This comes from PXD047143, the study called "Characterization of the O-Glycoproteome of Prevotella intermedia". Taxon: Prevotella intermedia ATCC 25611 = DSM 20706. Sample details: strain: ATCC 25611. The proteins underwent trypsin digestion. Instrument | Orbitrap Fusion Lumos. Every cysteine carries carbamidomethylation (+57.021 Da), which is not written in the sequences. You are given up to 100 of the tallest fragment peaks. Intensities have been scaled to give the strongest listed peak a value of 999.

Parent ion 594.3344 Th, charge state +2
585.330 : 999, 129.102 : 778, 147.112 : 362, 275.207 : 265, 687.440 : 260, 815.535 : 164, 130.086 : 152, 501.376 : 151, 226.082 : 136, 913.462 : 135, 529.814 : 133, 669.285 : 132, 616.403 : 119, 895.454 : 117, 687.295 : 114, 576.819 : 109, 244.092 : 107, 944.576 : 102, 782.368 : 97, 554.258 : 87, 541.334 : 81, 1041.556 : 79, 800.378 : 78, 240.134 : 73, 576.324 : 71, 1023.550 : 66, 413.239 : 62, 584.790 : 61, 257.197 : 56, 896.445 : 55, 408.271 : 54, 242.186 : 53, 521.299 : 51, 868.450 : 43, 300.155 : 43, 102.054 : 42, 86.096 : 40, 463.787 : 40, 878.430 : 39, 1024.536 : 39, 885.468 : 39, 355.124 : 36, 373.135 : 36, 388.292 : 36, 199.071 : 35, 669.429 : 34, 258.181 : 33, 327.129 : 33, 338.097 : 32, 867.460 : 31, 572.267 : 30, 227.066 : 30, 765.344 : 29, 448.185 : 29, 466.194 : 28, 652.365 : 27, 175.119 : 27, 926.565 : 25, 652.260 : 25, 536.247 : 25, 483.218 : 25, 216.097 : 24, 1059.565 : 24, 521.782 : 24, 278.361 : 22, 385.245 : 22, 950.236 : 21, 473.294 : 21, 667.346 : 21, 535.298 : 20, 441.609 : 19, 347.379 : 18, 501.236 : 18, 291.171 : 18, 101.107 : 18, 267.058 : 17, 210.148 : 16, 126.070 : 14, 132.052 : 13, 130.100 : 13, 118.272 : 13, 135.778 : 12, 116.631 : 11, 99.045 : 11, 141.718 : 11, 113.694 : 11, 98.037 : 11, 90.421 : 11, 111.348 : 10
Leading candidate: ENEKADLLKK
Estimated probability: 99%
Theoretical neutral mass: 1186.6558 Da
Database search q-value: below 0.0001
Source protein: Uncharacterized protein (CUB97_08005, A0A2D3M5J7)
Species: Prevotella intermedia
Precursor neutral mass: 1186.654 Da
Labelled peaks: 86.096 Imm-L/I; 101.107 Imm-K; 102.054 a1; 129.102 y1-H2O; 130.086 y1-NH3; 147.112 y1; 216.097 a2; 226.082 b2-H2O; 227.066 b2-NH3; 242.186 internal-LK; 244.092 b2; 257.197 y2-H2O; 258.181 y2-NH3; 275.207 y2; 300.155 internal-ADL; 355.124 b3-H2O; 373.135 b3; 388.292 y3; 408.271 y7 2+; 413.239 internal-ADLL; 463.787 y8-H2O 2+; 483.218 b4-H2O; 501.376 y4; 521.299 y9-NH3 2+; 529.814 y9 2+; 554.258 b5-H2O; 572.267 b5; 585.330 precursor-H2O 2+; 616.403 y5; 669.285 b6-H2O; 669.429 y6-H2O; 687.295 b6; 687.440 y6; 782.368 b7-H2O; 800.378 b7; 815.535 y7; 885.468 a8; 895.454 b8-H2O; 913.462 b8; 926.565 y8-H2O; 944.576 y8; 1023.550 b9-H2O; 1024.536 b9-NH3; 1041.556 b9